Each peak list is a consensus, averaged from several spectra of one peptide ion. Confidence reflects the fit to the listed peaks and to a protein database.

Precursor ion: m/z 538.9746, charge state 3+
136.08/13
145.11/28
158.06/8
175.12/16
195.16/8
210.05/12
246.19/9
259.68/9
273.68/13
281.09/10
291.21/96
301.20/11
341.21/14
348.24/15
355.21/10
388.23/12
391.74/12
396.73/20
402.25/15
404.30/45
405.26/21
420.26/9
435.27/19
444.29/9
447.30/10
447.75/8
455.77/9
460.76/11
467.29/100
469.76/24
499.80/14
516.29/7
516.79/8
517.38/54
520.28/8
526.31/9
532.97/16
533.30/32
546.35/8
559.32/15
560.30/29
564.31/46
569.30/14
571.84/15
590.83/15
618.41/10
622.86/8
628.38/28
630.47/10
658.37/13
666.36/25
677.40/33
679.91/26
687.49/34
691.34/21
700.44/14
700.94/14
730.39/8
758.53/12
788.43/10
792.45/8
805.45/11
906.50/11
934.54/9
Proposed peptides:
1) [iTRAQ4plex]-K[iTRAQ4plex]EYTQLEIFR | 0.99
Mods: an iTRAQ 4-plex tag on the N-terminus and an iTRAQ 4-plex tag on K1; Theoretical neutral mass: 1613.9021 Da; Matched intensity: 30%
Fragment annotation: 136.08 = immonium Y, 145.11 = intact tag, 175.12 = y1, 273.68 = b2^2+, 355.21 = b3^2+, 396.73 = b4-18^2+, 435.27 = y3, 460.76 = b5-18^2+, 469.76 = b5^2+, 526.31 = b6^2+, 532.97 = precursor-18^3+, 533.30 = precursor-17^3+, 546.35 = b2, 564.31 = y4, 590.83 = b7^2+, 677.40 = y5, 788.43 = y6-17, 792.45 = b4-18, 805.45 = y6, 906.50 = y7

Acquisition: Sample organism: Plasmodium falciparum. The fragmentation method was HCD.